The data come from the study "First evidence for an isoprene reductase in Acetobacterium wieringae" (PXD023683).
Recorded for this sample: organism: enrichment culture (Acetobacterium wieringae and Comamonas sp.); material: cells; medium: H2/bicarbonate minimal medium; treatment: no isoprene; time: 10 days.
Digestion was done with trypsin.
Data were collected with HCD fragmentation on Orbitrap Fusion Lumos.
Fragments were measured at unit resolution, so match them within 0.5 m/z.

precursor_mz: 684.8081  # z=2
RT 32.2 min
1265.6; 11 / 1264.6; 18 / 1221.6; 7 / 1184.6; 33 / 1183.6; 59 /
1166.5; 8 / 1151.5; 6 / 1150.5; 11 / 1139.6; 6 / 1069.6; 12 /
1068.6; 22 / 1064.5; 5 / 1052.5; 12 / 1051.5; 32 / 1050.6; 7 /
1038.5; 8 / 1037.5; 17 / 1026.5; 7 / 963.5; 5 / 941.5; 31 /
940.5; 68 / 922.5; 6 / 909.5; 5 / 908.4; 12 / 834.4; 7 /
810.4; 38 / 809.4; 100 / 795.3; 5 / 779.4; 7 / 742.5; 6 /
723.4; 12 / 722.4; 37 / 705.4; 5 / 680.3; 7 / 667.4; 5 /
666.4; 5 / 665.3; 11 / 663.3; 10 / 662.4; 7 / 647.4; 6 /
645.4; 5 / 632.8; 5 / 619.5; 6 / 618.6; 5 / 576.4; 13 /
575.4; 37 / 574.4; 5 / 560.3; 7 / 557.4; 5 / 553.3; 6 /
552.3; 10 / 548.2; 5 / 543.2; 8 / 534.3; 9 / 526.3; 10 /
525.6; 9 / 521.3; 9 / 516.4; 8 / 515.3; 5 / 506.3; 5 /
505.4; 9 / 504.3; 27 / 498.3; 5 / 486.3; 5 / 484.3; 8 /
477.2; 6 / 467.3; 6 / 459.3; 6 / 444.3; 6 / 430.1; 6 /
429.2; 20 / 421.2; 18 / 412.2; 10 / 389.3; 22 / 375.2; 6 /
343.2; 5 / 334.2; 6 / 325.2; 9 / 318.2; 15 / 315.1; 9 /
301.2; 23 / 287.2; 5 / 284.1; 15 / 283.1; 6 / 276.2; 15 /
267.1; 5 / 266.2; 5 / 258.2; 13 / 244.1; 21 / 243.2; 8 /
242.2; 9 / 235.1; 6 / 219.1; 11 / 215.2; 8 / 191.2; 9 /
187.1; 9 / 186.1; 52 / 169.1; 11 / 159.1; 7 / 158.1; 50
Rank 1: NADQMSFADIEK [almost certain]
Mods: none | Formula: C57H89N15O22S | Monoisotopic mass: 1367.6027 Da | Share of listed intensity explained: 63% | Bond coverage: 9 of 11 | Neutral mass: 1367.602 Da | Order taken from the database: N1-A2, E11-K12
Assignments: 158.1 -> a(2)+ | 169.1 -> b(2)-NH3+ | 186.1 -> b(2)+ | 258.2 -> y(2)-H2O+ | 276.2 -> y(2)+ | 283.1 -> b(3)-H2O+ | 284.1 -> b(3)-NH3+ | 301.2 -> b(3)+ | 389.3 -> y(3)+ | 412.2 -> b(4)-NH3+ | 429.2 -> b(4)+ | 430.1 -> b(4)+ iso1 | 486.3 -> y(4)-H2O+ | 504.3 -> y(4)+ | 505.4 -> y(4)+ iso1 | 543.2 -> b(5)-NH3+ | 557.4 -> y(5)-H2O+ | 560.3 -> b(5)+ | 575.4 -> y(5)+ | 576.4 -> y(5)+ iso1 | 647.4 -> b(6)+ | 705.4 -> y(6)-NH3+ | 722.4 -> y(6)+ | 723.4 -> y(6)+ iso1 | 809.4 -> y(7)+ | 810.4 -> y(7)+ iso1 | 922.5 -> y(8)-H2O+ | 940.5 -> y(8)+ | 941.5 -> y(8)+ iso1 | 1050.6 -> y(9)-H2O+ | 1051.5 -> y(9)-NH3+ | 1052.5 -> y(9)-NH3+ iso1 | 1068.6 -> y(9)+ | 1069.6 -> y(9)+ iso1 | 1166.5 -> y(10)-NH3+ | 1183.6 -> y(10)+ | 1184.6 -> y(10)+ iso1